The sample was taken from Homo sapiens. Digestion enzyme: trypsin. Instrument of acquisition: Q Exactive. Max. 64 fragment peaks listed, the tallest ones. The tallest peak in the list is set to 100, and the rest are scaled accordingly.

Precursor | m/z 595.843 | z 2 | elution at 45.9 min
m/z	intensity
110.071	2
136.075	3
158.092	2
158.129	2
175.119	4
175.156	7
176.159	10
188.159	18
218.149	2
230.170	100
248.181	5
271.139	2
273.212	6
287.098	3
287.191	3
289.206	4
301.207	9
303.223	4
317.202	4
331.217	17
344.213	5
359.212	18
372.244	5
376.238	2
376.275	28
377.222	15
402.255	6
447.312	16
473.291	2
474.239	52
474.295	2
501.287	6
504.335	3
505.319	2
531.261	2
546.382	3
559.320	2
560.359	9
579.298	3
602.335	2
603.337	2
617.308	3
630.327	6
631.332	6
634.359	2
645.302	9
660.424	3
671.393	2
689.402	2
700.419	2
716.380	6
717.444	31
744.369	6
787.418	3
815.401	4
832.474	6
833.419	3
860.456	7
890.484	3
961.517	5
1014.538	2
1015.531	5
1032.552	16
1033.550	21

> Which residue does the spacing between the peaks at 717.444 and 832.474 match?
Peak-to-peak difference 115.030; matches asparagine (N) with deamidation, residue mass 115.027.

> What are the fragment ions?
230.170 = tag ion | 271.139 = int GNV | 287.098 = int N(+0.98)GN | 331.217 = a1 | 359.212 = b1 | 376.275 = y1 | 447.312 = y2 | 474.239 = b2 | 531.261 = b3 | 546.382 = y3 | 617.308 = a4 | 645.302 = b4 | 660.424 = y4 | 700.419 = y5-NH3 | 716.380 = a5 | 717.444 = y5 | 744.369 = b5 | 787.418 = a6 | 815.401 = b6 | 832.474 = y6

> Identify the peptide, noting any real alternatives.
(+229.16)-EN(+0.98)GNVAK(+229.16) (0.99)

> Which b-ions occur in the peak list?
b1, b2, b3, b4, b5 and b6.